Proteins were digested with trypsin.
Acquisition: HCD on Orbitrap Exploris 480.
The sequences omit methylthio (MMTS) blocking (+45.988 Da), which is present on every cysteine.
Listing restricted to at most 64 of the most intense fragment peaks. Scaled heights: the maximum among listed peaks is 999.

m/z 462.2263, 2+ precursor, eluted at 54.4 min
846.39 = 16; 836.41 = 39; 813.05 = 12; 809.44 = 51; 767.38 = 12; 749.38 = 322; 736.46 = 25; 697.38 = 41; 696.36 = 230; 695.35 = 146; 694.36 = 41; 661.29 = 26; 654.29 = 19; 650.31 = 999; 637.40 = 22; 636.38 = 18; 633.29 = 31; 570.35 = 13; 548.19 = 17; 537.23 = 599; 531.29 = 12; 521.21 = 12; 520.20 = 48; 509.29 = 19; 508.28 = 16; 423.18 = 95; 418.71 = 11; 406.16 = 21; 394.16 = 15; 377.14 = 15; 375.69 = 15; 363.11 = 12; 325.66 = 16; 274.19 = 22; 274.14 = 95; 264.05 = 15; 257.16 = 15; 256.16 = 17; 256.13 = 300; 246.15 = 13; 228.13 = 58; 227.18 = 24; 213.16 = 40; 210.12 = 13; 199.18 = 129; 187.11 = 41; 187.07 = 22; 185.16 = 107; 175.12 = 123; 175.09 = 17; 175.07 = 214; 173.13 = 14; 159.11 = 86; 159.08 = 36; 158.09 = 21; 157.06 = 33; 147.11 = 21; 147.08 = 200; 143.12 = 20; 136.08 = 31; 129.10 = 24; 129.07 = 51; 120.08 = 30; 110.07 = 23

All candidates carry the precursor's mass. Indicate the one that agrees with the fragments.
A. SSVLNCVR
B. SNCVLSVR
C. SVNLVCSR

Which one? A, SSVLNCVR.

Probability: 0.99
Explained peaks: 175.12 [y1]; 274.19 [y2]; 423.18 [y3]; 537.23 [y4]; 650.31 [y5]; 325.66 [y5++]; 749.38 [y6]; 836.41 [y7]; 175.07 [b2]; 274.14 [b3]; 158.09 [y1-NH3]; 257.16 [y2-NH3]; 406.16 [y3-NH3]; 520.20 [y4-NH3]; 633.29 [y5-NH3]; 157.06 [b2-H2O]; 256.13 [b3-H2O]; 147.08 [a2]; 246.15 [a3]; 159.11 [internal-SV-CO]; 185.16 [internal-VL-CO]; 187.11 [internal-SV]; 213.16 [internal-VL]; 228.13 [internal-LN]; 264.05 [internal-NC]; 363.11 [internal-NCV]